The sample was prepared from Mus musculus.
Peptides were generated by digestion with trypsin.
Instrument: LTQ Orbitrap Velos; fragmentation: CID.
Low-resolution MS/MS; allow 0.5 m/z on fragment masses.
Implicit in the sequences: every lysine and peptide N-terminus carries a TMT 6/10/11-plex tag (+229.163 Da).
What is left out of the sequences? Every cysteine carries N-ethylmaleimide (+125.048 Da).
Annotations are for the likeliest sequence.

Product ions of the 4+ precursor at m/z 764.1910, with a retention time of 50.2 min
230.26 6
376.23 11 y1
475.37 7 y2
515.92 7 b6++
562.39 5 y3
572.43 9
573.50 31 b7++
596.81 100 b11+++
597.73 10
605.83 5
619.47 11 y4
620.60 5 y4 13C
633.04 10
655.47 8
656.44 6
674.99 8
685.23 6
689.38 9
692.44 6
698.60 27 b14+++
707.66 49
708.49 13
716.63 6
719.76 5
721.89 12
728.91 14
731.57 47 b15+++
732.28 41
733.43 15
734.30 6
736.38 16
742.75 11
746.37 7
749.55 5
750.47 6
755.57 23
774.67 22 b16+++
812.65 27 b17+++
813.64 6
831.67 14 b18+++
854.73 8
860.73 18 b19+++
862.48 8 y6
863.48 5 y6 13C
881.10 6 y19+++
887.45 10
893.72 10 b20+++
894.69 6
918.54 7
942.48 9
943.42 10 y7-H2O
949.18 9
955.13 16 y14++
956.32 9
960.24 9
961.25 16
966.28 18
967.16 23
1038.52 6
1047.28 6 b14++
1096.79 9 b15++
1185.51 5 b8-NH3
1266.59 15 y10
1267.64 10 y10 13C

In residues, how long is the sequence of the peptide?
Its length is 21 residues.

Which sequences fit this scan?
AIGSKDDGKLDFSAVENGSVK (confidence 99%)

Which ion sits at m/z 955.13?
The peak at m/z 955.13 is the ion y14++, which here means the last 14 residues (GKLDFSAVENGSVK), charge 2+.

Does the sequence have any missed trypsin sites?
2, located after K5 and K9.